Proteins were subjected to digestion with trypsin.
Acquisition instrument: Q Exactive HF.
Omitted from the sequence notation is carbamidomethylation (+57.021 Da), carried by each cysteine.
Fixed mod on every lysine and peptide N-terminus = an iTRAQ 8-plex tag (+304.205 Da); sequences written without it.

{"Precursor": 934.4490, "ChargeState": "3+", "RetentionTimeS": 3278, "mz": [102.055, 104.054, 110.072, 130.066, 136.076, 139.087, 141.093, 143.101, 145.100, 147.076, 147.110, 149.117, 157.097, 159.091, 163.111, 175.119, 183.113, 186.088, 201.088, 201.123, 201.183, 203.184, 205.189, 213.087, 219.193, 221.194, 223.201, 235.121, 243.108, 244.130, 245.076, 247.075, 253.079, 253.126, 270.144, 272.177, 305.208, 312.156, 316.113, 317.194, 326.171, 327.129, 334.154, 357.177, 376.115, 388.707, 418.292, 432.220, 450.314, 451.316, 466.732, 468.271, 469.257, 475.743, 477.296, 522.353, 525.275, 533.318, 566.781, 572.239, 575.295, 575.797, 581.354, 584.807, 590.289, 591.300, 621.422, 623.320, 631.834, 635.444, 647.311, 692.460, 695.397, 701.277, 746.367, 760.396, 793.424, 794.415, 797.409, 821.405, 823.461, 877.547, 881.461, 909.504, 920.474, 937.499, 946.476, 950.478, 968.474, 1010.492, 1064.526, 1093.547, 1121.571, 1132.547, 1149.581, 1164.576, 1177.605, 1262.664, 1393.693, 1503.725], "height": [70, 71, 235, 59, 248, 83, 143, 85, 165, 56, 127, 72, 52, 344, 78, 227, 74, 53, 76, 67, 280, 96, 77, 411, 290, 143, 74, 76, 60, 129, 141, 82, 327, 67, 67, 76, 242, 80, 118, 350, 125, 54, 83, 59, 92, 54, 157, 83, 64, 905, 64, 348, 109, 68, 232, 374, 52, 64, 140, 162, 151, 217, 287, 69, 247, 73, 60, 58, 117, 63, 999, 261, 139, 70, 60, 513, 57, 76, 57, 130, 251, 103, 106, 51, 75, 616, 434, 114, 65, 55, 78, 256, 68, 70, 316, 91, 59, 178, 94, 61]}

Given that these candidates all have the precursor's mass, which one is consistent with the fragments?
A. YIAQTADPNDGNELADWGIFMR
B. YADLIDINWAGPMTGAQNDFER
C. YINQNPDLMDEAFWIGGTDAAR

C
Counting the matched b and y ions gives 4 for A, 2 for B and 17 for C.

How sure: near certain
Ions assigned: 175.119 = y1 +R; 317.194 = y3 +AA; 432.220 = y4 +D; 590.289 = y6 +GT; 647.311 = y7 +G; 760.396 = y8 +I; 946.476 = y9 +W; 1093.547 = y10 +F; 1164.576 = y11 +A; 468.271 = b1 +Y; 581.354 = b2 +I; 695.397 = b3 +N; 823.461 = b4 +Q; 937.499 = b5 +N; 1149.581 = b7 +PD; 1262.664 = b8 +L; 1393.693 = b9 +M; 920.474 = b5-NH3; 1132.547 = b7-NH3; 909.504 = a5; 316.113 = DEA internal; 326.171 = PDL internal; 327.129 = NPD internal; 376.115 = MDE internal; 572.239 = PDLMD internal; 701.277 = PDLMDE internal; 102.055 = imm E; 104.054 = imm M; 136.076 = imm Y; 159.091 = imm W